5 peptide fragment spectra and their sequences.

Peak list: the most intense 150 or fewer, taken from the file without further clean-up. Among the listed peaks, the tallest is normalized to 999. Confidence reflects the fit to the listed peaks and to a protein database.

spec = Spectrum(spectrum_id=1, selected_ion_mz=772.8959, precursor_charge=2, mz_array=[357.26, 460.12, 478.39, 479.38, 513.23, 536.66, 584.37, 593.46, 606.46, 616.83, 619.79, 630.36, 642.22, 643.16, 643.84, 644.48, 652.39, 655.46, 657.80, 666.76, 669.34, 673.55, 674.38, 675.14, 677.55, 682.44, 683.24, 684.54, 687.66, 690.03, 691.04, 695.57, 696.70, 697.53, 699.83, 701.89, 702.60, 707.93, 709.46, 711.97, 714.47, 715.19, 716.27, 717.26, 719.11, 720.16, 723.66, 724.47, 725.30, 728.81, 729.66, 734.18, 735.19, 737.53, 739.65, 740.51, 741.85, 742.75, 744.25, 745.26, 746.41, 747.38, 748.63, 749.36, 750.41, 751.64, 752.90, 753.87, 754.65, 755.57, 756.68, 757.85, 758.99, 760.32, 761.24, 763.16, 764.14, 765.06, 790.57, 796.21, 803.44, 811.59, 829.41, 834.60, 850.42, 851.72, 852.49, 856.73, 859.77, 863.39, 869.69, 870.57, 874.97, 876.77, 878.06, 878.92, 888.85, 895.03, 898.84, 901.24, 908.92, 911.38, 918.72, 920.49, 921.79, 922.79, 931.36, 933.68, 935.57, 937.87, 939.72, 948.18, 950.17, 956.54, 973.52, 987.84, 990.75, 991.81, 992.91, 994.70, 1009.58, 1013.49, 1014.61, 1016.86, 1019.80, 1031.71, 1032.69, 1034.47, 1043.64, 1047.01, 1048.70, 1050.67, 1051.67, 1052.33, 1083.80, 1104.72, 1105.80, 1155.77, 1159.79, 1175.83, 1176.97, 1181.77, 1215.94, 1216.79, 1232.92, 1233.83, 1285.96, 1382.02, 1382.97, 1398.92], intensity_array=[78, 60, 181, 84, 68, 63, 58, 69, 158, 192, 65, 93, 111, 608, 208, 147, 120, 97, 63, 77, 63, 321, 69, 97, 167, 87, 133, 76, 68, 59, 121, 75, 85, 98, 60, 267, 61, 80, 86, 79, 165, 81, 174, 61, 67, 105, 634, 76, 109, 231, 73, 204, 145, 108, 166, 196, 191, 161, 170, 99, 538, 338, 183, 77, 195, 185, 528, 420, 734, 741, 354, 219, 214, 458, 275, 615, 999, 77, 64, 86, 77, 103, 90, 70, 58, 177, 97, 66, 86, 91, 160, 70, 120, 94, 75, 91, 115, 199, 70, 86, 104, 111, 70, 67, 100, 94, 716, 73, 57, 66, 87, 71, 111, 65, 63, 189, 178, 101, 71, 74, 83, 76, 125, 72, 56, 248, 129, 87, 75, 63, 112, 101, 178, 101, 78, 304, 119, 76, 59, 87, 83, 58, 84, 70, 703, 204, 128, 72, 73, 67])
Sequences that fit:
1. AGAIGANNQAAQSMLK 99%
Ions assigned:
- 764.14: prec-H2O++
- 1232.92: y(12)
- 673.55: y(13)++
- 1104.72: y(10)
- 1233.83: y(12) isotope
- 616.83: y(12)++
- 478.39: y(4)
- 677.55: y(6)
- 606.46: y(5)
- 652.39: b(8)-NH3
- 1105.80: y(10) isotope
- 737.53: y(15)++
- 973.52: y(9)-NH3
- 669.34: b(8)
- 850.42: b(10)-H2O

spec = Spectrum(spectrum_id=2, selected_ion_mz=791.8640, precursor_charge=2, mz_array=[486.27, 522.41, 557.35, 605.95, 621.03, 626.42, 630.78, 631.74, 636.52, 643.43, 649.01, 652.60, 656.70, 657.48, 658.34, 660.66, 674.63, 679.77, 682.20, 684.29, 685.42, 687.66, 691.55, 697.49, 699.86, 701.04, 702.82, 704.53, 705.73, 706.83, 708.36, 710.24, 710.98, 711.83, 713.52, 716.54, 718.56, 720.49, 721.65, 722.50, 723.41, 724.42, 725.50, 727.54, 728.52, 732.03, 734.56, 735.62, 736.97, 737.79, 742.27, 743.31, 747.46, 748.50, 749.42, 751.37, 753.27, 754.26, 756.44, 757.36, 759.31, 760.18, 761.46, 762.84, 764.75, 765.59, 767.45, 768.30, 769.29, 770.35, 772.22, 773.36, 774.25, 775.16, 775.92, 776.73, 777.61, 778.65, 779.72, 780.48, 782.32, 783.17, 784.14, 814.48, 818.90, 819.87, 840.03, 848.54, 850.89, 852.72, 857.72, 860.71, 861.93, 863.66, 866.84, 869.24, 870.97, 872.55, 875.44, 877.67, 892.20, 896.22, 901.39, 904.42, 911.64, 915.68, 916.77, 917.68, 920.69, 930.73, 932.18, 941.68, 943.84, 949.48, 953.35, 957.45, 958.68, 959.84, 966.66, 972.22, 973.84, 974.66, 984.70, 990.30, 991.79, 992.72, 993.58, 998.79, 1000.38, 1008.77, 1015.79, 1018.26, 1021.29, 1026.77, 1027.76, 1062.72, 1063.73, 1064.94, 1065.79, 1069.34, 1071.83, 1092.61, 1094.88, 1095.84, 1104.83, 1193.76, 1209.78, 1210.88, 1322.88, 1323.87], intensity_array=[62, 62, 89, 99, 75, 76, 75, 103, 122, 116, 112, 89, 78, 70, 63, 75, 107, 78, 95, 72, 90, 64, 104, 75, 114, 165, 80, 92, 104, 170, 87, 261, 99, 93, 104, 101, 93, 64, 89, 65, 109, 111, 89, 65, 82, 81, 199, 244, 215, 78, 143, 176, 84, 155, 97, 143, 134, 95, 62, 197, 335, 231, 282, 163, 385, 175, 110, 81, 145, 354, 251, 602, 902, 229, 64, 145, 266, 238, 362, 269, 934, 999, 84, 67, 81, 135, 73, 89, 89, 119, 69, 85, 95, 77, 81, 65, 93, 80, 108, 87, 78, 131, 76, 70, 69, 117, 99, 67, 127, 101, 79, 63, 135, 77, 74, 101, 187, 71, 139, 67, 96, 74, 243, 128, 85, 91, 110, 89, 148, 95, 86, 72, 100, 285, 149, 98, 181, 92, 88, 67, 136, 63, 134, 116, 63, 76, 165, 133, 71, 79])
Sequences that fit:
1. AVSDFADIQNSEMR 90%
Ions assigned:
- 783.17: prec-H2O++
- 522.41: y(4)

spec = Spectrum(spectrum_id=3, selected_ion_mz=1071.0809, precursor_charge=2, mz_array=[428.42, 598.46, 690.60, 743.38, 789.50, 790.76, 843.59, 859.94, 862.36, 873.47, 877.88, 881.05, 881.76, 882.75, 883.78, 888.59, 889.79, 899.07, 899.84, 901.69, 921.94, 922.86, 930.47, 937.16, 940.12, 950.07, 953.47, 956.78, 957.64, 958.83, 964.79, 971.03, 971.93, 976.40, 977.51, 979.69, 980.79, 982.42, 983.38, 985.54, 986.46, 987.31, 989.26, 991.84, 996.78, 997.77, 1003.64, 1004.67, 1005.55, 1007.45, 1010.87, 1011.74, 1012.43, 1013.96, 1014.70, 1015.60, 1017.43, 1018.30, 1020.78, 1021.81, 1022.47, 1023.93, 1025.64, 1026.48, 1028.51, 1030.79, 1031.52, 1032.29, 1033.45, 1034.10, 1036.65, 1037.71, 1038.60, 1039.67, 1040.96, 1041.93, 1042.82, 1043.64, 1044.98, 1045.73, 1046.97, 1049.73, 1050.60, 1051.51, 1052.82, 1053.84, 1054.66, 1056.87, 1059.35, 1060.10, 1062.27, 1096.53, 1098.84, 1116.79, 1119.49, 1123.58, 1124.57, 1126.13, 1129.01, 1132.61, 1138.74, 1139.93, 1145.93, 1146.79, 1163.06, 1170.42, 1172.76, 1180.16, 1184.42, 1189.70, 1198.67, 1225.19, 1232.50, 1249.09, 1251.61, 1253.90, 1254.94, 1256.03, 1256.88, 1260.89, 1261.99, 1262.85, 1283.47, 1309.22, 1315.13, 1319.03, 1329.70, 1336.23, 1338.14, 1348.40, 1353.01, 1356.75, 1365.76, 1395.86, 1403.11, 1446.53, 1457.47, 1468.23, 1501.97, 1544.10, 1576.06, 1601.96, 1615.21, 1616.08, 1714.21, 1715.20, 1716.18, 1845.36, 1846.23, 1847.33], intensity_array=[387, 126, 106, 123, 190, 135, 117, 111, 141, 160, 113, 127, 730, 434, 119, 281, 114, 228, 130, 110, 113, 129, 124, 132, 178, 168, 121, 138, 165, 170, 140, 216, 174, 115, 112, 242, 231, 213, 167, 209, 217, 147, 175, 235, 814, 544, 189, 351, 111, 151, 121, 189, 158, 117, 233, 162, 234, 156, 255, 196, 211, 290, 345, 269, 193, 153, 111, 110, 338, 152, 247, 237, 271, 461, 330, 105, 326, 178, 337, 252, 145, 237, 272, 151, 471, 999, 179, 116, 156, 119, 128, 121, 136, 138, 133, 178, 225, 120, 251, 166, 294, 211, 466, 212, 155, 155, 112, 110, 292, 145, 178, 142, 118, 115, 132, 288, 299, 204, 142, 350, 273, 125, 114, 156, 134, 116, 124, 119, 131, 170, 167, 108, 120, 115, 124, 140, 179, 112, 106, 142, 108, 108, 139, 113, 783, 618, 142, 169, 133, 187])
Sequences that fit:
1. GVSAIVYVVDAADPENIPIAK 90%
Ions assigned:
- 996.78: y(9)
- 1714.21: y(16)
- 881.76: y(8)
- 1715.20: y(16) isotope
- 997.77: y(9) isotope
- 1145.93: b(12)
- 882.75: y(8) isotope
- 428.42: y(4) or b(5)
- 1260.89: b(13)
- 1042.82: y(20)++
- 1138.74: y(11)
- 1253.90: y(12)
- 888.59: b(9)
- 1261.99: b(13) isotope
- 1146.79: b(12) isotope
- 1139.93: y(11) isotope
- 789.50: b(8)
- 1003.64: b(10)
- 1353.01: y(13)
- 1615.21: y(15)
- 1062.27: prec-H2O++
- 1056.87: b(11)-H2O
- 1616.08: y(15) isotope
- 690.60: b(7)

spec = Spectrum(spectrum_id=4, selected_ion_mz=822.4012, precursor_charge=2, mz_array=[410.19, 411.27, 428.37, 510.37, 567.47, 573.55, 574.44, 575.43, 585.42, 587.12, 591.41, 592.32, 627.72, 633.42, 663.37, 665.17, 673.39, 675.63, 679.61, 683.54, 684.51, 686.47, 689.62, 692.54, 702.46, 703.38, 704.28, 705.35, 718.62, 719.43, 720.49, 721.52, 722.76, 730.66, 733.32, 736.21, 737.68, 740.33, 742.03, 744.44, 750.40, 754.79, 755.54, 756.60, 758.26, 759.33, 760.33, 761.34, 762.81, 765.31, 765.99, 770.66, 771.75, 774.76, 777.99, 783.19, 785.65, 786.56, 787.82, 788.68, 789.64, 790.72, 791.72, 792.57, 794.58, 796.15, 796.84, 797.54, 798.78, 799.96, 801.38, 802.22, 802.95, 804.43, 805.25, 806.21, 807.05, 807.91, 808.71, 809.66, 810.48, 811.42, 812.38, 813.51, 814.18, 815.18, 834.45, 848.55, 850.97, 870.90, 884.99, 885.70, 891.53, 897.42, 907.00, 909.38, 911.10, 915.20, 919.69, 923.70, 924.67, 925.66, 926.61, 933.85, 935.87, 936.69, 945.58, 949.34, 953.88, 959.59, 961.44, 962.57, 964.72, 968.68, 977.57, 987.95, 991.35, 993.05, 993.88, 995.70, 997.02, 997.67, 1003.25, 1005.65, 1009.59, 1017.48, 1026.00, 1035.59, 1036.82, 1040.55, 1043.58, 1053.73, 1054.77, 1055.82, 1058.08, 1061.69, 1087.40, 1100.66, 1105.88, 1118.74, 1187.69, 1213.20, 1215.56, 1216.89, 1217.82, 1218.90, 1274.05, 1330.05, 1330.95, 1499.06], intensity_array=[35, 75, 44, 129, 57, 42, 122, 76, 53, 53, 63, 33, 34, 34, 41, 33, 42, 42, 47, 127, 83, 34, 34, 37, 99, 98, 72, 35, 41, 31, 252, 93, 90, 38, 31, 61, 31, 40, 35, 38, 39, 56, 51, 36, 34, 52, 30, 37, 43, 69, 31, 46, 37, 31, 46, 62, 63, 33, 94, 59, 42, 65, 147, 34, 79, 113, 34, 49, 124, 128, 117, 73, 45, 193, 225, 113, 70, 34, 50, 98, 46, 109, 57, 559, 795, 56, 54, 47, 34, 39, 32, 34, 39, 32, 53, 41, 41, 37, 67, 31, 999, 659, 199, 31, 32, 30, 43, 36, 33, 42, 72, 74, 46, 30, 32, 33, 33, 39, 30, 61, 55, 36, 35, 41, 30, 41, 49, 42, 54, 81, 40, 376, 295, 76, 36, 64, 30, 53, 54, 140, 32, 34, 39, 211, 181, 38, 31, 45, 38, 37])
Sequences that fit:
1. QADLYEPGSPYYIK 99%
Ions assigned:
- 924.67: y(8)
- 925.66: y(8) isotope
- 813.51: prec-H2O++
- 1053.73: y(9)
- 1054.77: y(9) isotope
- 720.49: b(6)
- 1216.89: y(10)
- 1217.82: y(10) isotope
- 683.54: y(5)
- 574.44: b(5)-NH3
- 702.46: b(6)-H2O
- 809.66: y(7)-H2O
- 721.52: b(6) isotope
- 1040.55: b(10)-H2O
- 411.27: b(4)-NH3
- 591.41: b(5)
- 770.66: y(6)
- 428.37: b(4)

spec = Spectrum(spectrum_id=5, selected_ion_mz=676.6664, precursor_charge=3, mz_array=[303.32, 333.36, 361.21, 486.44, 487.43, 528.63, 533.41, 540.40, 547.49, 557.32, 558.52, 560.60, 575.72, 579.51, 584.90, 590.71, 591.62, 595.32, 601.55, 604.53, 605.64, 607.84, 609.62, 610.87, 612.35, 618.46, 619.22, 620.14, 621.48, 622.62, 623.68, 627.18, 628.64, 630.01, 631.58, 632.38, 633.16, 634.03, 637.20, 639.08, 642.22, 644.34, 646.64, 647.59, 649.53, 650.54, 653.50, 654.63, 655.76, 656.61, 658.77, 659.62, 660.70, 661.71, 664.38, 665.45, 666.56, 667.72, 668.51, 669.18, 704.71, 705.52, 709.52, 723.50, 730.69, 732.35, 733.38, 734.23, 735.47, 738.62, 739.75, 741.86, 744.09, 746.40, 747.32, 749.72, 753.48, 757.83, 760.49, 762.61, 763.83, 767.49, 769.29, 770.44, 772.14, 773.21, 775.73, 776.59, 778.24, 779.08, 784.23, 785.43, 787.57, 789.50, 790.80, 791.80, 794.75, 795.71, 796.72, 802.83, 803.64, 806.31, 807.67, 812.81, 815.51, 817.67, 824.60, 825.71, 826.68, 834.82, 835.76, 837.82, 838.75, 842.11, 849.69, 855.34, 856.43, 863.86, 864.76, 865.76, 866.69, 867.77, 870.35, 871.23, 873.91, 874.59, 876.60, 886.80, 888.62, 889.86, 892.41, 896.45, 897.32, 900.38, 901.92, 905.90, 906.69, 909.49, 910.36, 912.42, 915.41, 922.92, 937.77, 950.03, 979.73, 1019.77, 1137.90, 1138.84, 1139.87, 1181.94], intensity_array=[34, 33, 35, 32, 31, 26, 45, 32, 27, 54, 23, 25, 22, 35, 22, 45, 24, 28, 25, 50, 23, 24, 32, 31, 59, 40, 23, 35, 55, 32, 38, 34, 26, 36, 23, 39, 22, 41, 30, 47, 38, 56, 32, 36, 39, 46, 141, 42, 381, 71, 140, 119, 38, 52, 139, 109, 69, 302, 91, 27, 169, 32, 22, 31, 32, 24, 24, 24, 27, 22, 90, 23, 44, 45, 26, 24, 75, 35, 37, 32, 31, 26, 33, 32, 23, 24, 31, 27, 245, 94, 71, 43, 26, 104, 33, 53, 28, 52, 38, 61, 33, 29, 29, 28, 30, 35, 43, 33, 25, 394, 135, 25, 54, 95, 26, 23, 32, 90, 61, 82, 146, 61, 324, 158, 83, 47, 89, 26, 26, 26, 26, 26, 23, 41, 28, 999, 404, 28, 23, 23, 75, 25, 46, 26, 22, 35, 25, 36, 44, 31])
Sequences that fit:
1. AM[Oxidation]AALM[Oxidation]PIFQFYGHDKR 98%
Ions assigned:
- 905.90: y(15)++
- 834.82: y(13)++
- 655.76: y(10)++
- 870.35: y(14)++
- 778.24: y(12)++
- 704.71: y(11)++
- 863.86: b(15)++
- 612.35: y(5)
- 361.21: b(4)

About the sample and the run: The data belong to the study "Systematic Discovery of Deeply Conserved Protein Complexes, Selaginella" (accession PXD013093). Sample species: Selaginella moellendorffii. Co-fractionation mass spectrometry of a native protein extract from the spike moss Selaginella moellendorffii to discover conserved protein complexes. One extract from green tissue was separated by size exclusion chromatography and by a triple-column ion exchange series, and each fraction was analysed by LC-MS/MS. Digestion enzyme: trypsin. The mass spectrometer used for acquisition was Orbitrap Fusion Lumos. Expect fragment mass errors of up to 0.5 m/z.